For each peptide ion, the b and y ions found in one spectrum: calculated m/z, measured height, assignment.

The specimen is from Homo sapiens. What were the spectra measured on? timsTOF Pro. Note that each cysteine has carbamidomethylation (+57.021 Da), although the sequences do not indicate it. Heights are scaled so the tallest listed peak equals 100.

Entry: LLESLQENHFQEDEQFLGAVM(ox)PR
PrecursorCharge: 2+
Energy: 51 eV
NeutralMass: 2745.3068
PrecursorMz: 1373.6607
mz_values: [813.435, 518.276, 419.207, 646.334, 443.250, 1064.537, 1211.605]
intensity_values: [100, 89, 78, 61, 54, 32, 30]
assignment: ["b7", "y4", "y3", "y6", "b4", "b9", "b10"]

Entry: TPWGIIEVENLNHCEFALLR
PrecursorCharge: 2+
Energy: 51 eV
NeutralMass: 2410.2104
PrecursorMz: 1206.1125
mz_values: [668.377, 555.293, 1252.657, 472.324, 896.488, 797.419, 619.393, 1045.525, 1614.806, 908.466, 442.208, 1272.652, 1159.568]
intensity_values: [100, 99, 97, 71, 71, 59, 57, 55, 52, 42, 32, 30, 16]
assignment: ["b6", "b5", "b11", "y4", "b8", "b7", "y5", "y8", "y13", "y7", "b4", "y10", "y9"]

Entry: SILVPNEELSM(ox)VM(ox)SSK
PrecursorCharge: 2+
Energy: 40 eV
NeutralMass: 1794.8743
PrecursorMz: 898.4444
mz_values: [413.276, 567.281, 314.207, 801.348, 468.212, 321.177, 1383.613, 1043.475]
intensity_values: [100, 99, 72, 69, 57, 54, 27, 12]
assignment: ["b4", "y5", "b3", "y7", "y4", "y3", "y12", "y9"]

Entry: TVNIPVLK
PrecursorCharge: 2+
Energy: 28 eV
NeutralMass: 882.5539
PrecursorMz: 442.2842
mz_values: [683.445, 456.318, 525.303, 315.166, 260.197, 569.402, 737.456]
intensity_values: [100, 67, 54, 35, 34, 30, 24]
assignment: ["y6", "y4", "b5", "b3", "y2", "y5", "b7"]

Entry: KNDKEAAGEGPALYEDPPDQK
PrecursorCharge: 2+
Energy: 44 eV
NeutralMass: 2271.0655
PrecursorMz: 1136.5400
mz_values: [584.304, 487.251, 686.347, 943.448, 275.171, 1688.776]
intensity_values: [100, 66, 66, 44, 38, 15]
assignment: ["y5", "y4", "b6", "b9", "y2", "b16"]

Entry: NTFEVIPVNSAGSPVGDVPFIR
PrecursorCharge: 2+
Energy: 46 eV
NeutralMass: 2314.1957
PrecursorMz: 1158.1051
mz_values: [591.277, 704.361, 532.324, 492.209, 999.562, 288.203, 631.393, 1214.653, 216.098, 1172.595, 1101.557, 435.271, 803.441, 1301.685, 1611.849, 746.420, 363.166, 801.414, 1415.728, 1143.616, 900.483, 1229.616, 1086.594, 1316.648, 1514.796, 1512.769, 1014.525]
intensity_values: [100, 86, 57, 46, 23, 18, 18, 18, 16, 16, 16, 14, 12, 12, 11, 10, 10, 9, 9, 7, 7, 6, 5, 5, 5, 3, 2]
assignment: ["b5", "b6", "y4", "b4", "y9", "y2", "y5", "y12", "b2", "b11", "b10", "y3", "y7", "y13", "y16", "y6", "b3", "b7", "y14", "y11", "b8", "b12", "y10", "b13", "y15", "b15", "b9"]

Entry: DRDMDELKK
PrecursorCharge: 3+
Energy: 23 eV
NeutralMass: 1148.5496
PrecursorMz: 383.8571
mz_values: [518.203, 272.135, 387.162, 517.334, 762.272, 633.230, 275.208, 388.292, 632.361]
intensity_values: [100, 77, 55, 55, 46, 43, 41, 38, 31]
assignment: ["b4", "b2", "b3", "y4", "b6", "b5", "y2", "y3", "y5"]

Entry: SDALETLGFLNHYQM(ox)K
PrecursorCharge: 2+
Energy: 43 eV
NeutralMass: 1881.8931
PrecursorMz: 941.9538
mz_values: [617.278, 274.103, 294.148, 387.187, 730.362, 1153.546, 722.329, 422.207, 1161.579, 836.372, 585.270, 1367.678, 787.383, 934.452, 516.230, 949.456, 1298.638]
intensity_values: [100, 89, 83, 66, 57, 49, 46, 41, 39, 38, 36, 35, 31, 31, 29, 23, 11]
assignment: ["b6", "b3", "y2", "b4", "b7", "y9", "y5", "y3", "b11", "y6", "y4", "y11", "b8", "b9", "b5", "y7", "b12"]

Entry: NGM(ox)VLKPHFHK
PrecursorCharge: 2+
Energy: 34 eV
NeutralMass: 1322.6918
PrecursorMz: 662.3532
mz_values: [284.172, 418.175, 319.107, 906.531, 659.354, 665.352, 1005.599, 568.299]
intensity_values: [100, 83, 67, 64, 54, 43, 32, 28]
assignment: ["y2", "b4", "b3", "y7", "b6", "y5", "y8", "y4"]

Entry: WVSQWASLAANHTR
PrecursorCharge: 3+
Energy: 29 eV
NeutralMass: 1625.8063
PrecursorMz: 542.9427
mz_values: [391.717, 598.306, 669.343, 563.791, 671.337, 869.459, 335.175, 501.246, 687.325, 782.427, 1126.575, 940.496, 527.268, 373.187, 413.226, 299.656, 435.233, 276.167, 845.394]
intensity_values: [100, 88, 78, 61, 59, 55, 49, 48, 48, 46, 43, 39, 37, 34, 30, 29, 26, 20, 7]
assignment: ["y7(2+)", "y5", "y6", "y10(2+)", "y12(2+)", "y8", "y6(2+)", "b4", "b5", "y7", "y10", "y9", "y4", "b3", "y3", "y5(2+)", "y8(2+)", "y2", "b7"]

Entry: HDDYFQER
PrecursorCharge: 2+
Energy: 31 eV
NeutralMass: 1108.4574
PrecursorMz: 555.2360
mz_values: [579.289, 972.406, 857.379, 531.183, 253.093, 678.252, 368.120, 742.352, 806.310]
intensity_values: [100, 73, 56, 41, 33, 29, 22, 20, 13]
assignment: ["y4", "y7", "y6", "b4", "b2", "b5", "b3", "y5", "b6"]

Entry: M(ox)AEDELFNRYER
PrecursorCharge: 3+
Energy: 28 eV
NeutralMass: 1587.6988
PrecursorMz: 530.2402
mz_values: [621.299, 721.339, 442.722, 369.188, 563.786, 467.225, 499.264, 685.820, 737.369]
intensity_values: [100, 53, 49, 44, 40, 39, 38, 33, 19]
assignment: ["y9(2+)", "y11(2+)", "y6(2+)", "y5(2+)", "y8(2+)", "y3", "y7(2+)", "y10(2+)", "y5"]

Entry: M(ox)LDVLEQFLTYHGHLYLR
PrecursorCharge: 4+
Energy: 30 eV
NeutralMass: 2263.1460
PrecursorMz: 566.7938
mz_values: [758.431, 564.350, 580.304, 451.266, 376.154, 475.222, 710.380, 529.780, 448.248, 701.409, 895.473, 895.490, 588.306, 636.846, 1058.553, 288.203, 351.208, 717.349, 838.931, 261.127, 845.407, 1159.601]
intensity_values: [100, 69, 63, 49, 48, 43, 31, 27, 27, 26, 26, 25, 25, 25, 22, 20, 19, 18, 11, 9, 4, 4]
assignment: ["y6", "y4", "y9(2+)", "y3", "b3", "b4", "y11(2+)", "y8(2+)", "y7(2+)", "y5", "y14(2+)", "y7", "b5", "y10(2+)", "y8", "y2", "y5(2+)", "b6", "y13(2+)", "b2", "b7", "y9"]